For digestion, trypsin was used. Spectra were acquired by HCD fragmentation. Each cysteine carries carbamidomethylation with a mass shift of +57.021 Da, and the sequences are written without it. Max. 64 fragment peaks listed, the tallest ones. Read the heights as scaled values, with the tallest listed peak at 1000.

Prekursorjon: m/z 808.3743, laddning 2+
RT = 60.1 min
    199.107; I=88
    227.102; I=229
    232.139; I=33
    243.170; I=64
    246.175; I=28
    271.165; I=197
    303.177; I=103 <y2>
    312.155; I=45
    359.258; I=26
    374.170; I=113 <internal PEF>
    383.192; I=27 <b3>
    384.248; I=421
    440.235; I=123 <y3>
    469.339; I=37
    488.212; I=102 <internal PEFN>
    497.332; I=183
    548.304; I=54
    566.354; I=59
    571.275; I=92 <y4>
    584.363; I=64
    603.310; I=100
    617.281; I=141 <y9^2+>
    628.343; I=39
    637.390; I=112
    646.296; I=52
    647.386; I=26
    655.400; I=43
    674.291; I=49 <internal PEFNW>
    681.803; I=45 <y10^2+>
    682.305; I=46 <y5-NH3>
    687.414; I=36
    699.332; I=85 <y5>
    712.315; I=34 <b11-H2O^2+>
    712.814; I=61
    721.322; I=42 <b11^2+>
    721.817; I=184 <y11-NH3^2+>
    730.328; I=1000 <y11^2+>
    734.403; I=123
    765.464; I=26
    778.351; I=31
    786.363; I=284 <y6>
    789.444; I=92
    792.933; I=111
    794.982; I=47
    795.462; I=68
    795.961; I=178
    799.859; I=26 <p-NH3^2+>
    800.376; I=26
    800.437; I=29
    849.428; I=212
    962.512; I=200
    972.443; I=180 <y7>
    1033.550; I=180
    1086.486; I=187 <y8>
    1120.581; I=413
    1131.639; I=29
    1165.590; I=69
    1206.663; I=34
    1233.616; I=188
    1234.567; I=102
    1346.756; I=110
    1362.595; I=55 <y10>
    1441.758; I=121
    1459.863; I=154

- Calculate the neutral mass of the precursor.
  1614.734 Da; that is (m/z − 1.00728) times 2.

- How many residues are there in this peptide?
  It contains 12 residues.

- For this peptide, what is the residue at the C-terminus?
  Arginine, i.e. R.

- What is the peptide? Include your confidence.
  (+43.01)-IPEFNWSQMHQR 0.99

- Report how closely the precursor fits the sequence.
  Error -1.3 ppm vs. calculated m/z 808.3753.

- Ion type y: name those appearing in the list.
  y2, y3, y4, y5, y6, y7, y8, y9, y10 and y11.

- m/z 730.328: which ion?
  The peak at m/z 730.328 is the ion y11^2+, which here means the last 11 residues (PEFNWSQMHQR), charge 2+.